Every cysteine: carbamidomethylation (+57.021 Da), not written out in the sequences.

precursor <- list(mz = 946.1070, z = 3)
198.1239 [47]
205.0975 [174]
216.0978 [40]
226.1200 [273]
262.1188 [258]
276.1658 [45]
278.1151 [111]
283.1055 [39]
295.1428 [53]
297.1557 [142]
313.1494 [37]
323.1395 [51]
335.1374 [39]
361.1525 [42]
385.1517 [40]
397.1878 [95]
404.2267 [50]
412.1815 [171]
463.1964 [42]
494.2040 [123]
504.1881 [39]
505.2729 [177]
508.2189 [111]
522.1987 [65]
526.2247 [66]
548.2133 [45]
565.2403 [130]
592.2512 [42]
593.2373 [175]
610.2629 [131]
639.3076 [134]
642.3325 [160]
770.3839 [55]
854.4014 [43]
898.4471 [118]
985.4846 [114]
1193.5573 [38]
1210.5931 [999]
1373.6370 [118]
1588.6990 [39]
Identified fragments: PQ-CO internal = 198.1239, b2 = 205.0975, SQ internal = 216.0978, PQ internal = 226.1200, b3 = 262.1188, y2 = 276.1658, YN internal = 278.1151, PQS-H2O internal = 295.1428, APQ internal = 297.1557, PQS internal = 313.1494, GYN internal = 335.1374, y3 = 404.2267, PQAD internal = 412.1815, y4 = 505.2729, b5-NH3 = 522.1987, PQADN internal = 526.2247, b6-H2O = 592.2512, b6-NH3 = 593.2373, b6 = 610.2629, PQADNL internal = 639.3076, y5 = 642.3325, y6 = 770.3839, y8 = 898.4471, y9 = 985.4846, y11-NH3 = 1193.5573, y11 = 1210.5931
Best hit: GFGYNAPQADNLSQYPQSGAQHTQTR 90%
Theoretical neutral mass: 2835.2961 Da
Cleavages seen: 11 of 25
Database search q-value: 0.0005
Species: Sordaria macrospora
Order not shown by the fragments: G1-F2, Y4-A6, P7-Y15, P16-Q17, G19-A20, T25-R26

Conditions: Material from Sordaria macrospora was analysed. Sample details: material: mycelium, biotin affinity-enriched proteins; medium: Biomalt maize medium. The peptides come from proteins digested with trypsin. Data acquired on Q Exactive HF. Multiply charged fragments may be listed at their singly charged m/z, since the data were charge-deconvoluted.